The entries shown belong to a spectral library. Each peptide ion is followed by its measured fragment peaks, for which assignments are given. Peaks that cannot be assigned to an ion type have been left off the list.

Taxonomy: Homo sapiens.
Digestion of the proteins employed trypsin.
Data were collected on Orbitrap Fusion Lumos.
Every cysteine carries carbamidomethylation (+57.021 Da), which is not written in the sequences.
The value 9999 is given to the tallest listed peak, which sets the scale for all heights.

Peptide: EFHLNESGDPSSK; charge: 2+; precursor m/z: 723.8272
129.102 993 (y1-H2O)
130.086 379 (y1-NH3)
147.112 1015 (y1)
216.134 743 (y2-H2O)
223.155 374 (HL-CO internal)
234.144 1792 (y2)
249.124 567 (a2)
251.150 730 (HL internal)
321.175 1020 (y3)
396.166 2171 (b3-H2O)
400.220 980 (y4-H2O)
414.177 5025 (b3)
418.229 9999 (y4)
499.267 418 (a4)
509.246 646 (b4-H2O)
527.262 943 (b4)
585.773 1610 (y11 2+)
590.280 288 (y6)
641.303 473 (b5)
659.303 347 (y12 2+)
677.306 991 (y7)
714.820 1366 (precursor-H2O 2+)
753.312 1621 (b6-NH3)
770.344 745 (b6)
806.352 702 (y8)
903.376 433 (y9-NH3)
920.392 3345 (y9)
1011.415 1471 (b9-H2O)
1029.424 3267 (b9)
1033.475 2685 (y10)
1170.540 633 (y11)
Estimated confidence: 99%

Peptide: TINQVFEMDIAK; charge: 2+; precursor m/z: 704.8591
129.102 1228 (y1-H2O)
130.085 730 (y1-NH3)
147.112 1175 (y1)
187.144 9999 (a2)
201.124 601 (y2-NH3)
215.138 2722 (b2)
218.151 524 (y2)
243.108 4180 (NQ internal)
277.117 1215 (FE internal)
329.181 1058 (b3)
331.234 999 (y3)
342.177 1122 (NQV internal)
457.242 1140 (b4)
523.189 762 (FEMD internal)
577.303 1854 (y5)
853.413 7811 (y7)
952.478 4189 (y8)
1063.508 928 (y9-NH3)
1080.542 1257 (y9)
1177.553 908 (y10-NH3)
1194.578 4526 (y10)
Estimated confidence: 99%